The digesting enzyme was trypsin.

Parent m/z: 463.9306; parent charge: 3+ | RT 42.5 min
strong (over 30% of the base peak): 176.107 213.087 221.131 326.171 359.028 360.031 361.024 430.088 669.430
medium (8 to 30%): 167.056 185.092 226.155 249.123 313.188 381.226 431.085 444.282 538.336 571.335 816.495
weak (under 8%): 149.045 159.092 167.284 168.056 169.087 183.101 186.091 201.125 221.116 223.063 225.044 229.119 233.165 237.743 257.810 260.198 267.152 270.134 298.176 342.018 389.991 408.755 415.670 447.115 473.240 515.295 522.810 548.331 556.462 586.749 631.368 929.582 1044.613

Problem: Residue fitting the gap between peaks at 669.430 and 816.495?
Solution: The observed gap, 147.065, agrees with the residue mass of phenylalanine (F), 147.068.

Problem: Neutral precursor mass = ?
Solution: Mass (neutral) 1388.770 Da, computed as (m/z − 1.00728) × 3.

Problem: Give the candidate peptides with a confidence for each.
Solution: FTPDIFPKPSKL, 99%

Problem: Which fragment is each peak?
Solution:
mz,ion
260.198,y2
444.282,y4
669.430,y6
816.495,y7
408.755,y7^2
929.582,y8
1044.613,y9
522.810,y9^2
571.335,y10^2
381.226,y10^3
249.123,b2
221.131,a2
313.188,int(KPS)
326.171,int(PDI)
473.240,int(PDIF)
538.336,int(PKPSK)